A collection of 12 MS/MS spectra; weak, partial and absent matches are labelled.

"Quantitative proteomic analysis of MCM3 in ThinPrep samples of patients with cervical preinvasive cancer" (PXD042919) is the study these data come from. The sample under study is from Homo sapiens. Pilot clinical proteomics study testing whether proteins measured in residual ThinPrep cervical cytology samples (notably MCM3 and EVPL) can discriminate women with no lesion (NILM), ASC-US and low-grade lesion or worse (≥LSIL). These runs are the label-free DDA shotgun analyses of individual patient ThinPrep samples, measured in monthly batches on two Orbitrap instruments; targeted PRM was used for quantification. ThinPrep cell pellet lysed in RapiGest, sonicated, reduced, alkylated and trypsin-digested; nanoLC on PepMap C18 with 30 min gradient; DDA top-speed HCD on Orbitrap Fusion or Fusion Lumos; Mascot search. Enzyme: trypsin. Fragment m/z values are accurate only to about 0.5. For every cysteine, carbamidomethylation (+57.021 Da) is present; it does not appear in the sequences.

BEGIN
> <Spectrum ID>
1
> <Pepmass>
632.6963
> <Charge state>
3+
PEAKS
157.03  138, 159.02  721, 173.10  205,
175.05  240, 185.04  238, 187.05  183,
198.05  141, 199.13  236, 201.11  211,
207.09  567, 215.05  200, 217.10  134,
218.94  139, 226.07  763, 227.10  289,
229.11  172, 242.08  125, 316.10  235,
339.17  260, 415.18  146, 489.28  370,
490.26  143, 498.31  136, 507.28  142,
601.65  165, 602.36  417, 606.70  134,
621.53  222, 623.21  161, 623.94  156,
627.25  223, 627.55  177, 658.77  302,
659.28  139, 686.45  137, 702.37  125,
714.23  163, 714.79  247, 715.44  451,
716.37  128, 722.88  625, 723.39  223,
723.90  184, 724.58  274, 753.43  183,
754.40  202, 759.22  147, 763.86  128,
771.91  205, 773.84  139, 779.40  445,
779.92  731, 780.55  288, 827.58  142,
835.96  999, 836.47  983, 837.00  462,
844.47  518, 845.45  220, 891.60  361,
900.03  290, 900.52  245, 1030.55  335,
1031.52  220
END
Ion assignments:
175.05	y1 +R
173.10	y2 2+ +R(+14.02)
658.77	y11 2+
722.88	y12 2+ +Q
779.92	y13 2+ +L
835.96	y14 2+ +L
900.03	y15 2+ +Q
226.07	b2 +PQ
339.17	b3 +L
157.03	y1-H2O
198.05	a2
Best candidate: PQLLQNINGIIEAFR(+14.02)R
Certainty: toss-up, 45%
Also possible: PQLLQNINGIIE(+14.02)AFRR (toss-up, 40%)
Same sequence; the site is what is uncertain.

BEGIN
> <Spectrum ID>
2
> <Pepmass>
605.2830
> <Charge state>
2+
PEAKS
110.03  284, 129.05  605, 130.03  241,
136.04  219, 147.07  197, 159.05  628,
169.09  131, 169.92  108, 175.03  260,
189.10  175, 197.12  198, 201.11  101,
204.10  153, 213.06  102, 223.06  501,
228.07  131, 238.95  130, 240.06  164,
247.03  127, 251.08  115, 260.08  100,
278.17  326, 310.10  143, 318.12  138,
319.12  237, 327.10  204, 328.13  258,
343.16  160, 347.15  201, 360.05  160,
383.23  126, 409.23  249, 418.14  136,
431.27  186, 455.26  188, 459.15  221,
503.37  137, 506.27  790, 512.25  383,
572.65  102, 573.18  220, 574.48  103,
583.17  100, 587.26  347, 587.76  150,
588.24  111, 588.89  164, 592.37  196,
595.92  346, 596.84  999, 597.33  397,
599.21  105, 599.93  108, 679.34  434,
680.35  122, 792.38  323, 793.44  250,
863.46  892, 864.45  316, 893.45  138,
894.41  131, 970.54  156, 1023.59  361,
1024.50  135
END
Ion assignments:
175.03	y1 +R
318.12	y2 +E(+14.02)
455.26	y3 +H
592.37	y4 +H
679.34	y5 +S
792.38	y6 +L
863.46	y7 +A
1023.59	y8 +C
512.25	y8 2+
347.15	b2 +WC
418.14	b3 +A
319.12	a2
595.92	p-H2O 2+
110.03	immonium H
680.35	y5 13C
864.45	y7 13C
1024.50	y8 13C
Best candidate: WCALSHHE(+14.02)R
Certainty: likely, 80%
Also possible: WCALSHHER(+14.02) (long shot, 5%)
Same sequence; the site is what is uncertain.

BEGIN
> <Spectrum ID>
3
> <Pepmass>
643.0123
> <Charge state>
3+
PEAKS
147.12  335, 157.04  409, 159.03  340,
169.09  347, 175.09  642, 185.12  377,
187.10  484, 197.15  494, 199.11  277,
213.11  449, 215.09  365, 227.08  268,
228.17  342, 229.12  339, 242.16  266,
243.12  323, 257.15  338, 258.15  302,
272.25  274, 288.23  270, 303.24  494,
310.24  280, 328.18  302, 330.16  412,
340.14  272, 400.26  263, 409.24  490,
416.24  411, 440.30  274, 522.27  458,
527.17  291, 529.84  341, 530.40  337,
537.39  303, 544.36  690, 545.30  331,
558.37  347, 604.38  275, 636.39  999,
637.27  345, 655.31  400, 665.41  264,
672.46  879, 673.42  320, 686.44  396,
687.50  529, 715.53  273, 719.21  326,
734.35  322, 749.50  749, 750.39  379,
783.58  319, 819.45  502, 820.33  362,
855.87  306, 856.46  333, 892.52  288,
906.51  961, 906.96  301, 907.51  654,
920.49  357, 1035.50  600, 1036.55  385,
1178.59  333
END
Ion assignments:
175.09	y1 +R
303.24	y2 +Q
416.24	y3 +L
544.36	y4 +Q
672.46	y5 +Q
819.45	y6 +F
906.51	y7 +S
1035.50	y8 +E
1178.59	y9 +E(+14.02)
228.17	b2 +KV
440.30	b4 +PD
537.39	b5 +P
636.39	b6 +V
749.50	b7 +L
892.52	b8 +E(+14.02)
545.30	y4 13C
637.27	b6 13C
673.42	y5 13C
750.39	b7 13C
1036.55	y8 13C
Best candidate: KVPDPVLE(+14.02)ESFQQLQR
Certainty: very likely, 90%
Also possible: nothing close

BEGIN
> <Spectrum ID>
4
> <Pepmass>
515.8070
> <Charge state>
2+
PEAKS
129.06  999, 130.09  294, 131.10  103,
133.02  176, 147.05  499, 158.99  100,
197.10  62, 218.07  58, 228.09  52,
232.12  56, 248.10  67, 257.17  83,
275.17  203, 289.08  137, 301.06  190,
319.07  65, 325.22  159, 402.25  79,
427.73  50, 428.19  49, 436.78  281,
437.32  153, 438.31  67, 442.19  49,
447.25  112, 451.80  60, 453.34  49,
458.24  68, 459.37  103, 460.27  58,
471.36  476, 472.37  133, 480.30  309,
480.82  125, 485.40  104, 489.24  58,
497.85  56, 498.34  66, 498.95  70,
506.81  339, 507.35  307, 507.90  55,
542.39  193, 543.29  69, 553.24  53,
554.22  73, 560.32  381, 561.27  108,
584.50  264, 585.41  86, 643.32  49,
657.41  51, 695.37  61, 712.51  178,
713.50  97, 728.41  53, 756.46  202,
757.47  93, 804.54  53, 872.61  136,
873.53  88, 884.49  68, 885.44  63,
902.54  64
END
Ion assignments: no ion series assigned
Best candidate: not identified

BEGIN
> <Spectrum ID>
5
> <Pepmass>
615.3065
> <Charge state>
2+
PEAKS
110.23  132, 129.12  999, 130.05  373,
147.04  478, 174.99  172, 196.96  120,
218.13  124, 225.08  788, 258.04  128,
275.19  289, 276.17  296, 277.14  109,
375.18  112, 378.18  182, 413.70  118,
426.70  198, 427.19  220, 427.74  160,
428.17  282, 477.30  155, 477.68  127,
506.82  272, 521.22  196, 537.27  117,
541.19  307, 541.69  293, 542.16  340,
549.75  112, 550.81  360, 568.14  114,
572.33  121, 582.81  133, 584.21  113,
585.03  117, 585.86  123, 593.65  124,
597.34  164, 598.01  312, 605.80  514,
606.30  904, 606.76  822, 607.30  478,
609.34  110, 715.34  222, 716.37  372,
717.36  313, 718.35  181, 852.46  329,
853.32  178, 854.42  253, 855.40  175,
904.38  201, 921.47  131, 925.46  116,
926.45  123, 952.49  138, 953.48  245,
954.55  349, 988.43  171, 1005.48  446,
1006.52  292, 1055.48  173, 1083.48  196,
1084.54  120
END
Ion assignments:
147.04	y1 +K
218.13	y2 +A
378.18	y3 +C
521.22	y4 +E(+14.02)
904.38	y7 +NRL
1005.48	y8 +T
225.08	b2 +SH
852.46	b7
1083.48	b9 +CA
542.16	b9 2+
129.12	y1-H2O
988.43	y8-NH3
196.96	a2
606.30	p-H2O 2+
110.23	immonium H
853.32	b7 13C
1006.52	y8 13C
1084.54	b9 13C
Best candidate: SHTNRLE(+14.02)CAK
Certainty: likely, 80%
Also possible: SHTNR(+14.02)LECAK (long shot, 5%)
Same sequence; the site is what is uncertain.

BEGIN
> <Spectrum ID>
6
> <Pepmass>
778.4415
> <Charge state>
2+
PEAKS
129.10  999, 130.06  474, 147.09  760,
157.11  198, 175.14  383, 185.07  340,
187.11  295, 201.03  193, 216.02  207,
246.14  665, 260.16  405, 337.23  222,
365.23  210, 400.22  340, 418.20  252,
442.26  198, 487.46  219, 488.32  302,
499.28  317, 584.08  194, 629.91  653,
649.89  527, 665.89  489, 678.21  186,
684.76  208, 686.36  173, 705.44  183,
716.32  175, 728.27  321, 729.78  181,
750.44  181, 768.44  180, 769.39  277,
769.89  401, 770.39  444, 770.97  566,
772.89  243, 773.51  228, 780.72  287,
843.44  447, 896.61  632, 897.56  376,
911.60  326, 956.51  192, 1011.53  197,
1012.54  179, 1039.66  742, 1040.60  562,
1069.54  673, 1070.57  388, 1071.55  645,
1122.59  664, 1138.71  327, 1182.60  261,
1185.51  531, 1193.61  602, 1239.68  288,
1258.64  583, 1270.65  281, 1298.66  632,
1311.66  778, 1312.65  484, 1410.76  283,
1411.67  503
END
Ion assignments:
147.09	y1 +K
246.14	y2 +V
686.36	y6
896.61	y8 +PL
1039.66	y9 +E(+14.02)
1138.71	y10 +V
1239.68	y11 +T
728.27	y13 2+ +TN
418.20	b4
705.44	b13 2+
129.10	y1-H2O
185.07	b2-H2O
499.28	b5-H2O
175.14	a2
400.22	b4-H2O or y7 2+
769.39	p-H2O 2+
897.56	y8 13C
1040.60	y9 13C
Best candidate: TTNTVE(+14.02)PLRGNLVK
Certainty: very likely, 85%
Also possible: nothing close

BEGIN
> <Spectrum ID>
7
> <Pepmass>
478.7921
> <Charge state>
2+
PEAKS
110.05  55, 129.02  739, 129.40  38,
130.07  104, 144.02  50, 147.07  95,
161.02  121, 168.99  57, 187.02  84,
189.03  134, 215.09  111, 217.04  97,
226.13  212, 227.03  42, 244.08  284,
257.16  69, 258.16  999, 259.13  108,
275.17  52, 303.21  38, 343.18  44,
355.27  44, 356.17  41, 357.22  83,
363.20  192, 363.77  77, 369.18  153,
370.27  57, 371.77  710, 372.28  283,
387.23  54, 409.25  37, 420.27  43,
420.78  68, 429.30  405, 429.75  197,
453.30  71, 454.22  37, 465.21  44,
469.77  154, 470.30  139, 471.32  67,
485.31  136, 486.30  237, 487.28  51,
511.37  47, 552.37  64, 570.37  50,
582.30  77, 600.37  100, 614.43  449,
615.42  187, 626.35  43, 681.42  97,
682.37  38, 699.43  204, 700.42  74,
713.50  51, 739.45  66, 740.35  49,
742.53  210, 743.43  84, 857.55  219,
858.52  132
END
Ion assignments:
147.07	y1 +K
387.23	y3 +E(+14.02)P
486.30	y4 +V
614.43	y5 +K
742.53	y6 +K
371.77	y6 2+
857.55	y7 +D
429.30	y7 2+
215.09	b2 +VD
343.18	b3 +K
471.32	b4 +K
570.37	b5 +V
713.50	b6 +E(+14.02)
357.22	b6 2+
129.02	y1-H2O
226.13	y2-H2O
369.18	y3-H2O
453.30	b4-H2O
552.37	b5-H2O
187.02	a2
244.08	y2 or y4 2+
469.77	p-H2O 2+
487.28	y4 13C
615.42	y5 13C
743.43	y6 13C
858.52	y7 13C
Best candidate: VDKKVE(+14.02)PK
Certainty: very likely, 90%
Also possible: nothing close

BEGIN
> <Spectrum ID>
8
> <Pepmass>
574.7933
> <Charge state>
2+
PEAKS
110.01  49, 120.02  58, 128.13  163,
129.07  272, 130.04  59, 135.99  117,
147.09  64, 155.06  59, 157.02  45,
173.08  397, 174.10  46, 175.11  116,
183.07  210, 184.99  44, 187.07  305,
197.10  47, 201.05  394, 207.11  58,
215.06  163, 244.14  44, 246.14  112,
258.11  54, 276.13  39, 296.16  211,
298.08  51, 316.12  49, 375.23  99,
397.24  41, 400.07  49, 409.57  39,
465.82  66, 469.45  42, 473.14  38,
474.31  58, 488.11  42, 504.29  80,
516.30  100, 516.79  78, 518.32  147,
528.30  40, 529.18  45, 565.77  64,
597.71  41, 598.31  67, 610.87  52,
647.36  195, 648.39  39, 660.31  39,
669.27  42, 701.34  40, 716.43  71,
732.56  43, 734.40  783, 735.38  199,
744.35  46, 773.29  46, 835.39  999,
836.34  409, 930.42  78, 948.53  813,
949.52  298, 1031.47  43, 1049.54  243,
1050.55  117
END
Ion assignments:
175.11	y1 +R
246.14	y2 +A
375.23	y3 +E
518.32	y4 +E(+14.02)
647.36	y5 +E
734.40	y6 +S
835.39	y7 +T
948.53	y8 +L
1049.54	y9 +T
201.05	b2 +VT
716.43	y6-H2O
930.42	y8-H2O
1031.47	y9-H2O
516.30	y9-H2O 2+
183.07	b2-H2O
296.16	b3-H2O
397.24	b4-H2O
173.08	a2
474.31	a5
565.77	p-H2O 2+
648.39	y5 13C
735.38	y6 13C
836.34	y7 13C
949.52	y8 13C
1050.55	y9 13C
Best candidate: VTLTSEE(+14.02)EAR
Certainty: likely, 70%
Also possible: VTLTSE(+14.02)EEAR (long shot, 15%); VTLTSEEE(+14.02)AR (long shot, 5%)
Same sequence; the site is what is uncertain.

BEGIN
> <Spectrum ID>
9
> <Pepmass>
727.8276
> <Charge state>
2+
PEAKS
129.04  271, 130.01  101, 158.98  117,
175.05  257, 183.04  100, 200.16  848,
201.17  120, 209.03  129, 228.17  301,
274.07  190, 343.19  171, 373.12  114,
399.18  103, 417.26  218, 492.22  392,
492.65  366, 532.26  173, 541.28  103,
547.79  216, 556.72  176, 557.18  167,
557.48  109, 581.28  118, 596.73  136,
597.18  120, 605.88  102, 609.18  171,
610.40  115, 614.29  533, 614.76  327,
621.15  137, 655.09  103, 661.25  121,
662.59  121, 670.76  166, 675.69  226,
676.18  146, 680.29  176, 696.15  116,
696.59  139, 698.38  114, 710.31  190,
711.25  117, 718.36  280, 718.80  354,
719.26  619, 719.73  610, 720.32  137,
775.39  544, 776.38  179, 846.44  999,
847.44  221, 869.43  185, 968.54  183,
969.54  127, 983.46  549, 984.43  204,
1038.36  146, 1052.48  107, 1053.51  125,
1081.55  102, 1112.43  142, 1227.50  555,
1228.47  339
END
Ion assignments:
175.05	y1 +R
417.26	y3 +VE(+14.02)
532.26	y4 +D
661.25	y5 +E
775.39	y6 +N
846.44	y7 +A
983.46	y8 +H
492.22	y8 2+
1112.43	y9 +E
556.72	y9 2+
1227.50	y10 +D
614.29	y10 2+
228.17	b2 +NI
343.19	b3 +D
609.18	b5 +EH
680.29	b6 +A
1038.36	b9 +NED
200.16	a2
581.28	a5
719.26	p-H2O 2+
719.73	p-NH3 2+
847.44	y7 13C
984.43	y8 13C
1228.47	y10 13C
Best candidate: NIDEHANEDVE(+14.02)R
Certainty: very likely, 85%
Also possible: nothing close

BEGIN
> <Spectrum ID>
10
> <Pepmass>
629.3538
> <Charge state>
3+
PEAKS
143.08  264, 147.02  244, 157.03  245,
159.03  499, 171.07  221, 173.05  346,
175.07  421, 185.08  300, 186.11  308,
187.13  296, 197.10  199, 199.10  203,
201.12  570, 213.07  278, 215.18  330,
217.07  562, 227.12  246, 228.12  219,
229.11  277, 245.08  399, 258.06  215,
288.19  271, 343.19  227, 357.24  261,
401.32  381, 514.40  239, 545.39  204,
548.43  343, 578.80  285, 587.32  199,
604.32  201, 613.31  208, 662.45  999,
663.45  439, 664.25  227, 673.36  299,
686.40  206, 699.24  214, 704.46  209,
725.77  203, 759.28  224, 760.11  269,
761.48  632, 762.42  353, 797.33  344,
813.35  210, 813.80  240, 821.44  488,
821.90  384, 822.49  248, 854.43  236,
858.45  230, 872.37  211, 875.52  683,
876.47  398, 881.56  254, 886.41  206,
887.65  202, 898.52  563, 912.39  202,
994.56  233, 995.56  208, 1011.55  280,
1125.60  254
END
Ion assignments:
175.07	y1 +R
288.19	y2 +L
401.32	y3 +L
201.12	y3 2+
548.43	y4 +F
662.45	y5 +N
761.48	y6 +V
875.52	y7 +N
545.39	y9 2+ +TL
821.44	y14 2+
245.08	b2 +TE(+14.02)
514.40	b4 +LR
797.33	b7 +PGE
898.52	b8 +T
1011.55	b9 +L
1125.60	b10 +N
613.31	b11 2+ +V
858.45	y7-NH3
227.12	b2-H2O
994.56	b9-NH3
217.07	a2
663.45	y5 13C
762.42	y6 13C
876.47	y7 13C
Best candidate: TE(+14.02)LRPGETLNVNFLLR
Certainty: very likely, 85%
Also possible: nothing close

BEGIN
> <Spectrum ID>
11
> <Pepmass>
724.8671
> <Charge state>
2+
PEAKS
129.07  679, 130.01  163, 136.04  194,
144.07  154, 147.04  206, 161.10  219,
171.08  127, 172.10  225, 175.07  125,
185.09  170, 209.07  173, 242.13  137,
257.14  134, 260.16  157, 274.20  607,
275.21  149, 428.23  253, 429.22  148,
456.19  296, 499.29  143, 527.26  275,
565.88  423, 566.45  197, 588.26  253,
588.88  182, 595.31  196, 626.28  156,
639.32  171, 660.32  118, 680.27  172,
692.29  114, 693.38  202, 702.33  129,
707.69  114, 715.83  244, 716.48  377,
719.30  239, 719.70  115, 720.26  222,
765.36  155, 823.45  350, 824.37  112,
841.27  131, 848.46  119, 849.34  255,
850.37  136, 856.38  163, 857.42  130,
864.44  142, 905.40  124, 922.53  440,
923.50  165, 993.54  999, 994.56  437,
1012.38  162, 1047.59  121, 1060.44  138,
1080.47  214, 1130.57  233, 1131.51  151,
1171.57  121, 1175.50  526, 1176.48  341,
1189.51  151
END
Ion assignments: no ion series assigned
Best candidate: not identified

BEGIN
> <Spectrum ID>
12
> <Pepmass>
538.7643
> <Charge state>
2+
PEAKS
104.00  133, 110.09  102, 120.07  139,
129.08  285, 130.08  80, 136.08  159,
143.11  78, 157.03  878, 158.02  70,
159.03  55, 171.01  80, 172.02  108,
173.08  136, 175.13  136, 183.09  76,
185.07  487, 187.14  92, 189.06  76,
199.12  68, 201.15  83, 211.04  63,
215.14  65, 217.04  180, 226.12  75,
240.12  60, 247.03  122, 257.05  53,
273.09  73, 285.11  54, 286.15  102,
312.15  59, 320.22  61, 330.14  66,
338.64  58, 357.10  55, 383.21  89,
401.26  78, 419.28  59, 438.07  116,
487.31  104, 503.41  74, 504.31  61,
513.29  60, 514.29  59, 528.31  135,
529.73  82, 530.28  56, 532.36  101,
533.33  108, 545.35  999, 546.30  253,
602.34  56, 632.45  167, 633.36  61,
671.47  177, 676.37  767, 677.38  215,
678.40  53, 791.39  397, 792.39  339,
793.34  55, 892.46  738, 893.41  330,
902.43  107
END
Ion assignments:
189.06	y1 +R(+14.02)
320.22	y2 +M
545.35	y4 +PQ
676.37	y5 +M
791.39	y6 +D
892.46	y7 +T
503.41	y8 2+ +L
185.07	b2 +AL
286.15	b3 +T
401.26	b4 +D
532.36	b5 +M
528.31	y4-NH3
383.21	b4-H2O
157.03	a2
529.73	p-H2O 2+
104.00	immonium M
546.30	y4 13C
677.38	y5 13C
893.41	y7 13C
Best candidate: ALTDMPQMR(+14.02)
Certainty: likely, 80%
Also possible: nothing close